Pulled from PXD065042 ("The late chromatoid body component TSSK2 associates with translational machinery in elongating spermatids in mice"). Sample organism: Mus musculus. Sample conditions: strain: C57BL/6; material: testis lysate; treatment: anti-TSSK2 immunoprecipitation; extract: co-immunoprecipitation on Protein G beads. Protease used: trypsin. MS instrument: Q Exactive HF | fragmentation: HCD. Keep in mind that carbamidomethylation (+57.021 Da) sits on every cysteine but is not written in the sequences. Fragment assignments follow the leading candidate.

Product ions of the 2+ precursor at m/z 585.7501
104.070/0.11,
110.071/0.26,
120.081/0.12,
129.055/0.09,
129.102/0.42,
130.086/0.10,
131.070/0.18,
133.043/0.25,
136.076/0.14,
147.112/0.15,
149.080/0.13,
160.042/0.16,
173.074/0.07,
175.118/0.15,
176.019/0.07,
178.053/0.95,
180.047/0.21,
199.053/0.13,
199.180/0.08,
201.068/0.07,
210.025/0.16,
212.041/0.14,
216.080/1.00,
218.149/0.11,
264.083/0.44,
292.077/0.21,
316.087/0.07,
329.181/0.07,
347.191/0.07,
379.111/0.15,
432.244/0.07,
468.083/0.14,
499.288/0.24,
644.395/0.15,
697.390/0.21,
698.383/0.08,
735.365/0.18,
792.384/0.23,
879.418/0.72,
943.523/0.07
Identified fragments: y1 = 147.112; y2 = 218.149; y3 = 347.191; y6 = 735.365; y7 = 792.384; y8 = 879.418; b2 = 292.077; b3 = 379.111; y1-H2O = 129.102; y1-NH3 = 130.086; y3-H2O = 329.181; a1 = 133.043; a2 = 264.083; immonium Y = 136.076
Possible peptides: {"CMSGPYQEAK": "99%"}
Calculated monoisotopic mass: 1169.4845 Da
Share of listed intensity explained: 39%
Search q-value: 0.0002
Protein: Adenosine deaminase domain-containing protein 1 (Adad1, Q5SUE7)
Protein's organism: Mus musculus
Precursor neutral mass: 1169.486 Da
Order taken from the database: C1-M2, P5-Q7